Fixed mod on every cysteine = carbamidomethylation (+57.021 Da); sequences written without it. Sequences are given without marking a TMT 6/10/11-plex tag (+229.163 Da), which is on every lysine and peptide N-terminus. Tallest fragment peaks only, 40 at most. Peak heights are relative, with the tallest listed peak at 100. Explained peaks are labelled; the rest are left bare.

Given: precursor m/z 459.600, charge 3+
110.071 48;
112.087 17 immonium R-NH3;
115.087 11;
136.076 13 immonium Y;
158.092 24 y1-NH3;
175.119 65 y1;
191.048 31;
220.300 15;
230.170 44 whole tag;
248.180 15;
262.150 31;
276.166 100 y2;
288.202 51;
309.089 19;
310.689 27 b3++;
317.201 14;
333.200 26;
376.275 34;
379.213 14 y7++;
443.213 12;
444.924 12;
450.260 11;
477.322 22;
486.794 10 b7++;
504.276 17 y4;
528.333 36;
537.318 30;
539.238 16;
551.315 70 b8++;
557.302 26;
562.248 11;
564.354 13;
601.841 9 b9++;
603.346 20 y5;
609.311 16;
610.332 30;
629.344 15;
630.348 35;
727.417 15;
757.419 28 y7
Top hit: AYRPGVVETR
ID confidence: very high
Molecular formula: C58[13C]4H102N17[15N]O17; Calculated monoisotopic mass: 1375.7775 Da; Backbone bonds with an ion: 6 of 9; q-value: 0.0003; Stretches of unproven order: A1-R3, P4-G5

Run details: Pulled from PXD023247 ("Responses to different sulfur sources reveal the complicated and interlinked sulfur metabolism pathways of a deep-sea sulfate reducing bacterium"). Sample source (organism): Oceanidesulfovibrio marinus. Experimental condition: run type: fraction series; strain: CS1; material: cells. Proteins were digested with trypsin. For these measurements the instrument was Q Exactive Plus and fragmentation was done by HCD.